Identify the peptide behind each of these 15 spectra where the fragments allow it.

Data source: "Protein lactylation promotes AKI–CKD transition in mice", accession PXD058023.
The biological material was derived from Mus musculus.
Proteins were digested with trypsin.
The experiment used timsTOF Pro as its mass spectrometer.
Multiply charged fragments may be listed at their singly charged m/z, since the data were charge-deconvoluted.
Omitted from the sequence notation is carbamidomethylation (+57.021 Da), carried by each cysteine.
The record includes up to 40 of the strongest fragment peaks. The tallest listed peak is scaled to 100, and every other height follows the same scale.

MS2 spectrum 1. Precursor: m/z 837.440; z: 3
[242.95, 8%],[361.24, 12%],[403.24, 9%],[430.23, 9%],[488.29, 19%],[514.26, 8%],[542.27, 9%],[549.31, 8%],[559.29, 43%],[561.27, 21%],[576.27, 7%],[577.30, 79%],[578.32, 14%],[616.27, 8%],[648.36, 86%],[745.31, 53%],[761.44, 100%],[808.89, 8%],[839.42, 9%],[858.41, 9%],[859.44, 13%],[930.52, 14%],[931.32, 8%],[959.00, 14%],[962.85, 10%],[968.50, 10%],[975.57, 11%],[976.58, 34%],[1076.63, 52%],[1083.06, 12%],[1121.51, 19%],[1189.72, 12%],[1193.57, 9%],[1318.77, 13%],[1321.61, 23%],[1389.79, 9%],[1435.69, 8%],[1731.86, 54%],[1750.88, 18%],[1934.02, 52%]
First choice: LSQTFPNADFAEITK(hib)LATDLTK, probability 90%
Formula: C113H180N26O38; Calculated mass: 2509.2952 Da; Neutral mass: 2509.298 Da
Peak annotations: y3 361.24, b4 430.23, y8++ 488.29, a5 549.31, b5-H2O 559.29, b5 577.30, y6 648.36, y7 761.44, b8 859.44, b17-NH3++ 959.00, y8 975.57, y9 1076.63, y19-NH3++ 1083.06, b10 1121.51, y10 1189.72, y11 1318.77, b12 1321.61, y12 1389.79, b15-H2O 1731.86, b17 1934.02

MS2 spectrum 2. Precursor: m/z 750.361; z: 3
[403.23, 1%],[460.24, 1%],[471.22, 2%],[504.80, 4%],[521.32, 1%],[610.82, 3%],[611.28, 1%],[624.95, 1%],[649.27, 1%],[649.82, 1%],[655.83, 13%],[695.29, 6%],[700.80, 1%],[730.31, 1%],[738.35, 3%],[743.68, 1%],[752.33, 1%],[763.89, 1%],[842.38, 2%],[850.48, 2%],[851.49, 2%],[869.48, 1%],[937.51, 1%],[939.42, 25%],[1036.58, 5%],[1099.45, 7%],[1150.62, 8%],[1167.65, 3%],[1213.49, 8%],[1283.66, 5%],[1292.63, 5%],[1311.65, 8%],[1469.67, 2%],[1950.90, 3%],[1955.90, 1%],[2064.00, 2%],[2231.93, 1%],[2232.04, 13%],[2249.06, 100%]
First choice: NALIHK(hib)SSVNCPFSSQDMK, probability 90%
Formula: C95H153N27O32S2; Calculated mass: 2248.0616 Da; Neutral mass: 2248.061 Da
Peak annotations: b11++ 655.83, y6 695.29, y7 842.38, b7 850.48, b8 937.51, y8 939.42, b9 1036.58, y9 1099.45, b10 1150.62, y10 1213.49, b11-H2O 1292.63, y16 1950.90, y17 2064.00, parent 2249.06

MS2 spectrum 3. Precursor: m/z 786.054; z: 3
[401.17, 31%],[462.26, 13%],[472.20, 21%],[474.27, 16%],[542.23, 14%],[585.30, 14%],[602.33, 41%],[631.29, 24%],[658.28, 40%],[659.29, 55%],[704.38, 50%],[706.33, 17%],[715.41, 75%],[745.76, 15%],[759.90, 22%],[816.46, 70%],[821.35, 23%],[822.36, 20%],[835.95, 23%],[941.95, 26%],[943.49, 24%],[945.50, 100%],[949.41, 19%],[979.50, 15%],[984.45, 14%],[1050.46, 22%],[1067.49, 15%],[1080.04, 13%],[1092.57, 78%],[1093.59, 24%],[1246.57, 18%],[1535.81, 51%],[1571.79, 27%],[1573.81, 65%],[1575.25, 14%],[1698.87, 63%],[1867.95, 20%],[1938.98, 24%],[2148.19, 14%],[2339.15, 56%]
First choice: AEAEAWYQTK(hib)FETLQAQAGK, probability 90%
Formula: C106H158N26O35; Calculated mass: 2355.1383 Da; Neutral mass: 2355.140 Da
Peak annotations: b4 401.17, b5 472.20, y5 474.27, y6-NH3 585.30, y6 602.33, b6 658.28, y12++ 704.38, b11++ 706.33, y7 715.41, y13-NH3++ 759.90, y8 816.46, b7 821.35, b15++ 941.95, y9 945.50, b8 949.41, b9 1050.46, y10 1092.57, b10-H2O 1246.57, y13 1535.81, y14 1698.87, y15-NH3 1867.95, y16-NH3 1938.98

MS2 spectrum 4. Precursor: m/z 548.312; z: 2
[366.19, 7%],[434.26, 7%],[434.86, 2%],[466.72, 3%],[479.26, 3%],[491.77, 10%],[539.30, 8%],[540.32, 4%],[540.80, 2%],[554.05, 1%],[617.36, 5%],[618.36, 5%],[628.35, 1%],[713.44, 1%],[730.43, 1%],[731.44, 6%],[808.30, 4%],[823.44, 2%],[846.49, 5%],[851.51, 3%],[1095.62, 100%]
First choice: LDHIVK(hib)ER, probability 85%
Formula: C48H82N14O15; Calculated mass: 1094.6084 Da; Neutral mass: 1094.609 Da
Peak annotations: y6++ 434.26, b4 479.26, y7++ 491.77, y4 617.36, parent 1095.62

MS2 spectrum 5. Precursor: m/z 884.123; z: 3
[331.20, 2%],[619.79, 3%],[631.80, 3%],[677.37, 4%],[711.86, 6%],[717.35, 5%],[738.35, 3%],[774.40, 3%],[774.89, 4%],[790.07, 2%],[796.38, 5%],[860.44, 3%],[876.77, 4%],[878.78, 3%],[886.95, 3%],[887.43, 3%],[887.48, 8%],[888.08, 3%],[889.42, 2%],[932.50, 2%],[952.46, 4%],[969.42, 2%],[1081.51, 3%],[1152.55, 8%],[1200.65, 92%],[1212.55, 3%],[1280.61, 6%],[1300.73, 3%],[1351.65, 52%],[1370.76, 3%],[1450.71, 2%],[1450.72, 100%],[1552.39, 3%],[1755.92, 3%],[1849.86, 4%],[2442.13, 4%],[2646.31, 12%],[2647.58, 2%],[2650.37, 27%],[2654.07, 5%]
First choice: THEEQLK(hib)EAQAVPATLQELEATK, probability 40%
Neutral mass: 2649.347 Da
Peak annotations: b10-H2O++ 631.80, y13-NH3++ 677.37, b12-NH3++ 717.35, b6 738.35, b13++ 774.40, b15++ 860.44, b7 952.46, b8 1081.51, b9 1152.55, y11 1200.65, b10 1280.61, b11 1351.65, y13 1370.76, b12 1450.72, parent 2650.37

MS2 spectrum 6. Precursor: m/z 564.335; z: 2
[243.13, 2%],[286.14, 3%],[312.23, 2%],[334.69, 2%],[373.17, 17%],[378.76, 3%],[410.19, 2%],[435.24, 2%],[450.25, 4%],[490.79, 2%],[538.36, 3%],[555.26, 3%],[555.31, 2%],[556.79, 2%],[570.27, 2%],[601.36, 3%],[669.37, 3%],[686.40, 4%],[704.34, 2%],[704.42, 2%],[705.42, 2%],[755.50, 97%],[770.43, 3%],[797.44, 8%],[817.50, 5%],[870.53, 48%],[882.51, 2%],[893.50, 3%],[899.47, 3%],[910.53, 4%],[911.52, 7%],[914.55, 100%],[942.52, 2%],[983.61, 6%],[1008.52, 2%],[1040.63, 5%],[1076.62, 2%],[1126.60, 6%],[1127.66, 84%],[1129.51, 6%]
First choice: SGLDPK(hib)LLAK, probability 90%
Formula: C51H90N12O16; Calculated mass: 1126.6598 Da; Neutral mass: 1126.655 Da
Peak annotations: b4 373.17, y6 755.50, b7 797.44, y7 870.53, b8-NH3 893.50, b8 910.53, y8 983.61, y9 1040.63, parent 1127.66

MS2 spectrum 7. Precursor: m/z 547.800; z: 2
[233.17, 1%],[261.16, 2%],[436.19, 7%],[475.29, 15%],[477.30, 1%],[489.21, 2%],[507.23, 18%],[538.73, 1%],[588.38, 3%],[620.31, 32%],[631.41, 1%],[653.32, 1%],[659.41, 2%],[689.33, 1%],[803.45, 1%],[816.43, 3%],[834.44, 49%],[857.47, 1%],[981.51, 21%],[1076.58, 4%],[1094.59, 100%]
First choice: LFK(hib)IACEK, probability 90%
Formula: C50H83N11O14S; Calculated mass: 1093.5842 Da; Neutral mass: 1093.585 Da
Peak annotations: a2 233.17, b2 261.16, y3 436.19, b3 475.29, y4-H2O 489.21, y4 507.23, b4 588.38, y5 620.31, b5 659.41, y6-H2O 816.43, y6 834.44, y7 981.51, parent 1094.59

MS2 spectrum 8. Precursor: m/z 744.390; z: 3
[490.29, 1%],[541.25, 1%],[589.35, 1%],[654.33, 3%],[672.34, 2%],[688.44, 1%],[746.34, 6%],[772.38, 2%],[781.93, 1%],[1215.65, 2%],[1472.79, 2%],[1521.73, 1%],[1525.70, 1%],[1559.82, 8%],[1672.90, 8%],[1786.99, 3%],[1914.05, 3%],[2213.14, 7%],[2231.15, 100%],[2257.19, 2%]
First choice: EGMQLISEKPETEAVVK(hib)EK, probability 40%
Neutral mass: 2230.148 Da
Peak annotations: y3 490.29, b5-H2O 541.25, y4 589.35, b6-H2O 654.33, b6 672.34, y5 688.44, b14++ 772.38, y10 1215.65, y12 1472.79, b14-H2O 1525.70, y13 1559.82, y14 1672.90, y16 1914.05, parent 2231.15

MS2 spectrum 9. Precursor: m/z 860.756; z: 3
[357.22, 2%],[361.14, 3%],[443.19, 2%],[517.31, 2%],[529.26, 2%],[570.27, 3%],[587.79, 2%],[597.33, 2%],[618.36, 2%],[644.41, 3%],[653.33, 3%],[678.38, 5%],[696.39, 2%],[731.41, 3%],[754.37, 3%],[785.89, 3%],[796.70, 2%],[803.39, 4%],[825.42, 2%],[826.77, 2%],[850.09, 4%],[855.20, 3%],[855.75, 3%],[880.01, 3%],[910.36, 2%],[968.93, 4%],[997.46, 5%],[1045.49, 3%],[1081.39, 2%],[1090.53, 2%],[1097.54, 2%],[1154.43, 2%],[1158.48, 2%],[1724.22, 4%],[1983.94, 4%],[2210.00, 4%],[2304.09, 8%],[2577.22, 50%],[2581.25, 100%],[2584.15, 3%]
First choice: EKEPIVGSTDYGK(hib)DEDSAEALLK, probability 35%
Neutral mass: 2579.246 Da
Peak annotations: y7-H2O++ 357.22, b5 597.33, y6 644.41, b6-H2O 678.38, b6 696.39, y13-NH3++ 754.37, b14++ 803.39, b17++ 968.93, y10 1090.53, y20++ 1097.54, y18 1983.94

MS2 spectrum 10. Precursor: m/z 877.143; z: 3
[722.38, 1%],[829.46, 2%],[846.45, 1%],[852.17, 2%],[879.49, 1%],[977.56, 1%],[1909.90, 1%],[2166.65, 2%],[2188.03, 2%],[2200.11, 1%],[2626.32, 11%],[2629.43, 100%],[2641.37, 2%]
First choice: GVVEVTHDLQK(hib)HLAGLGLTEAIDK, probability 30%
Neutral mass: 2628.407 Da
Peak annotations: b7 722.38, y8 846.45, b18++ 977.56, parent 2629.43

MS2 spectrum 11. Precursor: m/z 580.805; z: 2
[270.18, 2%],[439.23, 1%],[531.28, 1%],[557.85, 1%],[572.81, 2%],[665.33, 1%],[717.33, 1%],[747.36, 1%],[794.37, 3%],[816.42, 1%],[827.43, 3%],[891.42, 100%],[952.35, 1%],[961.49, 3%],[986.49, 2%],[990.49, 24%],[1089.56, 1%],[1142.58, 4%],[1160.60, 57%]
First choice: AVVPEM(ox)EK(hib)R, probability 90%
Formula: C49H85N13O17S; Calculated mass: 1159.5907 Da; Neutral mass: 1159.595 Da
Peak annotations: b3 270.18, y4 665.33, y5 794.37, y6-CH4SO 827.43, y6 891.42, b8 986.49, y7 990.49, y8 1089.56, parent 1160.60

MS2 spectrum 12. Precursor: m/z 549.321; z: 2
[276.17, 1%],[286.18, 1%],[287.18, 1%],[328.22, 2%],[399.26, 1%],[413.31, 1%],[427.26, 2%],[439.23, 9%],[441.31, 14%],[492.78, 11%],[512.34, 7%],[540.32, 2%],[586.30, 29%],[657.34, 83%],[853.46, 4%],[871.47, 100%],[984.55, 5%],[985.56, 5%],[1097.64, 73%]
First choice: LLK(hib)AFYTR, probability 90%
Formula: C53H84N12O13; Calculated mass: 1096.6281 Da; Neutral mass: 1096.627 Da
Peak annotations: y2 276.17, int K(hib)A 286.18, int LK(hib) 328.22, int LK(hib)A 399.26, a3 413.31, y3 439.23, b3 441.31, y7++ 492.78, b4 512.34, parent-H2O++ 540.32, y4 586.30, y5 657.34, y6-H2O 853.46, y6 871.47, y7 984.55, y7 iso1 985.56, parent 1097.64

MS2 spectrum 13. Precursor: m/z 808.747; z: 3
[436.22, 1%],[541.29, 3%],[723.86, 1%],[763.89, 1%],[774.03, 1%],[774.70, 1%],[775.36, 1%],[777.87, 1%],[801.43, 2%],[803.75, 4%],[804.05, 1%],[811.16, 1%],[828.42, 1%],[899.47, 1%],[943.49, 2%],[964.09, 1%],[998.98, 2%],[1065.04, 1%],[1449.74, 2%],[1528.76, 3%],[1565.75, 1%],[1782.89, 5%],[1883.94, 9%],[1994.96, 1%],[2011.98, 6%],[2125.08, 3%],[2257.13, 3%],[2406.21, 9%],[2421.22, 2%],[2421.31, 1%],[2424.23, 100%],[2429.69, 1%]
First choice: GLELQTQQSK(lac)HQDASCLPALK, probability 35%
Neutral mass: 2423.219 Da
Peak annotations: b5 541.29, y13++ 763.89, b17++ 998.98, b13 1565.75, y15 1782.89, y16 1883.94, y17-NH3 1994.96, y17 2011.98, y18 2125.08, parent 2424.23

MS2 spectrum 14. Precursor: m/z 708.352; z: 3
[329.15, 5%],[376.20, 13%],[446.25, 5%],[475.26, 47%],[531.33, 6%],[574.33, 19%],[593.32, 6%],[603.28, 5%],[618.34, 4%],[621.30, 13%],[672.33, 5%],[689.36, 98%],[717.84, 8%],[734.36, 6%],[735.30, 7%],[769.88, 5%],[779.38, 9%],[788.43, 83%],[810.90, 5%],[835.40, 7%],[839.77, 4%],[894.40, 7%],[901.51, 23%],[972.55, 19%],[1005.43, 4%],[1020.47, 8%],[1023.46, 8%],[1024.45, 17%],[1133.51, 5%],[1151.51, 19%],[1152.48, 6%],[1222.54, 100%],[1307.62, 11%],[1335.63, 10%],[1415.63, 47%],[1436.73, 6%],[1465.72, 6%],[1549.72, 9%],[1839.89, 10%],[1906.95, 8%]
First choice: not identified
Neutral mass: 2122.034 Da

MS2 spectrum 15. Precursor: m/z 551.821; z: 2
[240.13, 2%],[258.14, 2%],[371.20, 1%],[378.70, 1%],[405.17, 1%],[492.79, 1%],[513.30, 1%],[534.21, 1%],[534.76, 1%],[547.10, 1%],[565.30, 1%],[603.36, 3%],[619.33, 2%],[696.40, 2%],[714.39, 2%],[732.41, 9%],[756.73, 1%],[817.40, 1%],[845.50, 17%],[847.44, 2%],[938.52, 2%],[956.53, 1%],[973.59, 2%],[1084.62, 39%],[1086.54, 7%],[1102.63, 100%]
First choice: EKIEK(hib)LEK, probability 90%
Formula: C49H87N11O17; Calculated mass: 1101.6281 Da; Neutral mass: 1101.627 Da
Peak annotations: b2-H2O 240.13, b2 258.14, y4 603.36, b5-H2O 696.40, b5 714.39, y5 732.41, y6 845.50, b7-H2O 938.52, b7 956.53, y7 973.59, parent 1102.63